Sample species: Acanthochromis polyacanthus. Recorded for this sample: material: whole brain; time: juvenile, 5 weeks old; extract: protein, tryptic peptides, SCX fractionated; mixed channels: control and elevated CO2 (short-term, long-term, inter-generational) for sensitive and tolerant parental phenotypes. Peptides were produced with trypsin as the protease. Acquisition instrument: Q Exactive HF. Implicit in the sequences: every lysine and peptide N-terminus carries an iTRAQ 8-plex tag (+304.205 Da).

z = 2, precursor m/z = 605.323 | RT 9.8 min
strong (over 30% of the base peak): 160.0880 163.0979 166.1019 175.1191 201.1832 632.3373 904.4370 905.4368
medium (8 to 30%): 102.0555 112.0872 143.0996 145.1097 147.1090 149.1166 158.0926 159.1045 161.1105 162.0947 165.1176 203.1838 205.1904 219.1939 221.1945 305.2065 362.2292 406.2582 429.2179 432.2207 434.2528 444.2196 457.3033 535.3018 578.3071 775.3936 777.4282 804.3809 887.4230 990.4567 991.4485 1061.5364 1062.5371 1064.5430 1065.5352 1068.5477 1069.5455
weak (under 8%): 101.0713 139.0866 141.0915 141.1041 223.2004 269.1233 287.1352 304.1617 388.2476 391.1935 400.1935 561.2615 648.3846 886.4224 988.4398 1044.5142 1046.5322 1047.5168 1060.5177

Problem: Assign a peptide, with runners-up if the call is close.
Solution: TGN[Deamidated]LQSER
Match confidence: very high, 98%
Lower-ranked matches: none close

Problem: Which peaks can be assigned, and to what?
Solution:
- 101.0713: Imm-Q
- 102.0555: Imm-E
- 112.0872: Imm-R-17
- 158.0926: y1-17
- 175.1191: y1
- 287.1352: y2-17
- 304.1617: y2
- 391.1935: y3
- 406.2582: b1
- 578.3071: b3
- 632.3373: y5
- 804.3809: y7

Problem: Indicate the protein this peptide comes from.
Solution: Dehydrogenase/reductase 12-like a (A0A3Q1EZH8), residues 186 to 193.

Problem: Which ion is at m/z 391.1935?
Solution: m/z 391.1935, ion y3, the last 3 residues (SER), charge 1+.

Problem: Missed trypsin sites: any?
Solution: No missed sites.